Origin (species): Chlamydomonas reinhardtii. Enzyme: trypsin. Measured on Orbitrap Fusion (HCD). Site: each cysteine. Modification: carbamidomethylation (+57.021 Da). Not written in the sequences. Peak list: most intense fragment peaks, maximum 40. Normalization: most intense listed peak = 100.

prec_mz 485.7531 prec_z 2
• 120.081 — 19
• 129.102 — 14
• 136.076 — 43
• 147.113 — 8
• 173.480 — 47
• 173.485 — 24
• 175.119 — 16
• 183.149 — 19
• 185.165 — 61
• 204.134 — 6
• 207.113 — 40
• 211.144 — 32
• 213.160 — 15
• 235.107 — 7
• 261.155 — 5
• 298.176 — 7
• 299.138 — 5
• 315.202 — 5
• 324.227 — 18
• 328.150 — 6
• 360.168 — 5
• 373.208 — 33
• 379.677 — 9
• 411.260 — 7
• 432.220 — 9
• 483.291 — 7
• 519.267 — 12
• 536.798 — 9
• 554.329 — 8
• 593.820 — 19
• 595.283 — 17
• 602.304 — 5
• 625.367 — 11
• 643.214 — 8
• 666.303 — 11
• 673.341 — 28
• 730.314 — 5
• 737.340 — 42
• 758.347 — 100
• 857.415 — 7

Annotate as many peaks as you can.
175.12 y1, 432.22 y3, 595.28 y4, 758.35 y5, 379.68 y5 2+, 857.42 y6, 213.16 b2, 185.17 a2, 136.08 imm Y

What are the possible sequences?
LVYYQER
Confidence: secure, 98%